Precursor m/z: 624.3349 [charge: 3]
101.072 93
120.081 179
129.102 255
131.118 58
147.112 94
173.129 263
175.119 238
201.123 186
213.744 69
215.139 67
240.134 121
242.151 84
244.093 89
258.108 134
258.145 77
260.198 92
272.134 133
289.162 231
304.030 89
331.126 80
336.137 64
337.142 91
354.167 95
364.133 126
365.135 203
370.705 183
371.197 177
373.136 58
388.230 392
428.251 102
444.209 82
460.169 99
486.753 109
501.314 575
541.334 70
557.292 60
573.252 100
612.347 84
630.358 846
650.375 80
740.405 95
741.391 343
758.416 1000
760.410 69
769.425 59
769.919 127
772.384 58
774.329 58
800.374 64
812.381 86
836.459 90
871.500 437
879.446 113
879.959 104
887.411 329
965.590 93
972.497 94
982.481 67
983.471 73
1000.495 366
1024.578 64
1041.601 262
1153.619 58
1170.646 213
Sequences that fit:
1. LSDQEKEGIIQELVNR [near certain, 99%]
Matched intensity: 76%
Order taken from the database: L1-S2, D3-Q4
Labelled peaks: 175.119 y1; 289.162 y2; 388.230 y3; 501.314 y4; 630.358 y5; 758.416 y6; 871.500 y7; 1041.601 y9; 1170.646 y10; 201.123 b2; 444.209 b4; 573.252 b5; 887.411 b8; 1000.495 b9; 557.292 b10 2+; 272.134 y2-NH3; 612.347 y5-H2O; 740.405 y6-H2O; 741.391 y6-NH3; 370.705 y6-H2O 2+; 1024.578 y9-NH3; 1153.619 y10-NH3; 769.425 y13-H2O 2+; 769.919 y13-NH3 2+; 812.381 b7-H2O; 982.481 b9-H2O; 983.471 b9-NH3; 173.129 a2; 972.497 a9; 240.134 internal EK-H2O; 242.151 internal IQ; 244.093 internal DQ; 258.108 internal QE; 258.145 internal EK; 331.126 internal SDQ; 373.136 internal DQE; 428.251 internal KEGI; 460.169 internal SDQE; 101.072 imm. Q

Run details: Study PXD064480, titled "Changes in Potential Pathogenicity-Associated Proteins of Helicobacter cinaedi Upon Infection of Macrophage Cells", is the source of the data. This one is from Helicobacter cinaedi CCUG 18818 = ATCC BAA-847. Experimental condition: strain: ATCC BAA-847. Protease for the digest: trypsin. The instrument used was Q Exactive HF.